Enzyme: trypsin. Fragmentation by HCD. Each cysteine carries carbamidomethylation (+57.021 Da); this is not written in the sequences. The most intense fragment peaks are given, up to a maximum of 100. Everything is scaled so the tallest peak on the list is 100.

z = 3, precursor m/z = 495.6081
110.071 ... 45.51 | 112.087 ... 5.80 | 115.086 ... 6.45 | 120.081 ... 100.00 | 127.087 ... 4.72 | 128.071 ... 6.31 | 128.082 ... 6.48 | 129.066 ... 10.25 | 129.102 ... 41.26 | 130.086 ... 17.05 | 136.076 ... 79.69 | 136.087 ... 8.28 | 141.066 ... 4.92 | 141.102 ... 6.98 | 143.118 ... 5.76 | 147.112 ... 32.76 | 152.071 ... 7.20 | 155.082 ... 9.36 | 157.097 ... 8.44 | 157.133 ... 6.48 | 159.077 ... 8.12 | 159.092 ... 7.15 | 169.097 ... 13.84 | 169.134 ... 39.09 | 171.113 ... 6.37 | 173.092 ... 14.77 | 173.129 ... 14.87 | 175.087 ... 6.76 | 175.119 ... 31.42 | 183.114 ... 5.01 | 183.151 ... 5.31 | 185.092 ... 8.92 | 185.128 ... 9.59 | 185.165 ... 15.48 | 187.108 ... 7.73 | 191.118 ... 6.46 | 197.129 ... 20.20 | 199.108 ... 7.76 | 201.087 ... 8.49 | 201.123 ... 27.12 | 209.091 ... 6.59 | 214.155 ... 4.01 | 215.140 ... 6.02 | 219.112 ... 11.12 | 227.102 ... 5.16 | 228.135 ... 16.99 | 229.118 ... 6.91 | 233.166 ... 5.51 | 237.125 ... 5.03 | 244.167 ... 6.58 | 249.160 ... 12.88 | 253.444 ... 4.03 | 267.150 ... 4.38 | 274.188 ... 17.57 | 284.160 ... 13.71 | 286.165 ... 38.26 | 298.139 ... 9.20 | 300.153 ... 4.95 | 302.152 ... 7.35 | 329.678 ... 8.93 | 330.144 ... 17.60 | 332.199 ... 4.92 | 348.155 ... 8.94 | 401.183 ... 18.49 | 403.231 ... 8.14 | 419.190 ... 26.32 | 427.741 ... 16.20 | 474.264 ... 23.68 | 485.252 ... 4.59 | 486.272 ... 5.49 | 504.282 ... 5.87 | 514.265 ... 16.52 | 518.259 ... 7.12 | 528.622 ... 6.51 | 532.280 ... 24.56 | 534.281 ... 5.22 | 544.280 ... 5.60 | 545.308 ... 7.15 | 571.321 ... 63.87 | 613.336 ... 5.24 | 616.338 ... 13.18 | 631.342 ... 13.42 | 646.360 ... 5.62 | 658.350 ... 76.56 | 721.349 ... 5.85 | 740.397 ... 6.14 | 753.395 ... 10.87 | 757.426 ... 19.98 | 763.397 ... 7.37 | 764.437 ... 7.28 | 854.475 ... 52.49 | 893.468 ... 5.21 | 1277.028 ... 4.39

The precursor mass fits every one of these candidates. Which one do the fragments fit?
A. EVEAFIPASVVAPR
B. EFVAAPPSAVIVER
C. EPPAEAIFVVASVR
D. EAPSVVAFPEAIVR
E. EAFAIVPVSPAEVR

Candidate E.

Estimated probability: 99%
Peaks accounted for: y1 at 175.12, y2 at 274.19, y3 at 403.23, y4 at 474.26, y5 at 571.32, y5^2 at 286.17, y6 at 658.35, y6^2 at 329.68, y7 at 757.43, y8 at 854.48, y8^2 at 427.74, b2 at 201.09, b3 at 348.16, b4 at 419.19, b5 at 532.28, b6 at 631.34, y7-NH3 at 740.40, b3-H2O at 330.14, b4-H2O at 401.18, b5-H2O at 514.27, b6-H2O at 613.34, a2 at 173.09, a5 at 504.28, internal PA-CO at 141.10, internal SP-CO at 157.10, internal AI-CO at 157.13, internal PA at 169.10, internal VP-CO at 169.13, internal SP at 185.09, internal AI at 185.13, internal VS at 187.11, internal AF-CO at 191.12, internal VP at 197.13, internal EV-CO at 201.12, internal AF at 219.11, internal EV at 229.12, internal PVS at 284.16, internal PAE at 298.14, internal FAI at 332.20, imm(R-NH3) at 112.09, imm(F) at 120.08